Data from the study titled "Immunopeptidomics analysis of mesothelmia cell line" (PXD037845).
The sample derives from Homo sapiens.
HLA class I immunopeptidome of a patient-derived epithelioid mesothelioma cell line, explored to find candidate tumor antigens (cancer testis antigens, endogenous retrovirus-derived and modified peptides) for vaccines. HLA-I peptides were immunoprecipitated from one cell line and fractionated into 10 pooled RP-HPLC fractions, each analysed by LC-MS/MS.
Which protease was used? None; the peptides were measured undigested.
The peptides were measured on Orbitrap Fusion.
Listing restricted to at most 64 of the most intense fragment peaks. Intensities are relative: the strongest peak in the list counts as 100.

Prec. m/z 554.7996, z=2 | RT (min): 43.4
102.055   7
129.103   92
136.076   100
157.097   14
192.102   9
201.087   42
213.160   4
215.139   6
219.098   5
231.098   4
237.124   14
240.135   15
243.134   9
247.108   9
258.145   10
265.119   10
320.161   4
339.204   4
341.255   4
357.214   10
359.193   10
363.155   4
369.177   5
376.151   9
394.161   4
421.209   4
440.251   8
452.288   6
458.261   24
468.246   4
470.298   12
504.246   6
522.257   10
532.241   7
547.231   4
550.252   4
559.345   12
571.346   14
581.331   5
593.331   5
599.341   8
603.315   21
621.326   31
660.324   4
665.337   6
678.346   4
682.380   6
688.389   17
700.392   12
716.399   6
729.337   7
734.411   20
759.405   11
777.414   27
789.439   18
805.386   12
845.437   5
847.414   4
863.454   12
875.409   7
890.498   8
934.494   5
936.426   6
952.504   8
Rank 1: GVYTEKVLEA
Assignment confidence: 99%
Close rivals: n/a
Modifications: none | Chemical formula: C50H81N11O17 | Monoisotopic mass: 1107.5812 Da | Intensity explained: 70% | Backbone bonds with an ion: 7 of 9 | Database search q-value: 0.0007 | Observed mass: 1107.585 Da
Marked peaks:
immonium Y: 136.076
a2: 129.103
y2-H2O: 201.087
b7: 777.414
internal-TEKV: 458.261
y7: 789.439
y6: 688.389
internal-EK-H2O: 240.135
internal-YT-CO: 237.124
b2: 157.097
y5: 559.345
internal-EKVL: 470.298
b7-H2O: 759.405
internal-EK: 258.145
internal-EKV: 357.214
internal-TEK: 359.193
a5: 522.257
internal-YT: 265.119
internal-LE: 243.134
internal-YTE-H2O: 376.151
internal-YT-H2O: 247.108
y8: 952.504
b8: 890.498
b5-H2O: 532.241
immonium E: 102.055
internal-LE-CO: 215.139
y2: 219.098
y8-H2O: 934.494
b3: 320.161
internal-EKV-H2O: 339.204
internal-YTE: 394.161
internal-TE: 231.098
b5: 550.252
internal-KVL: 341.255
b4: 421.209
b6: 678.346
internal-VL: 213.160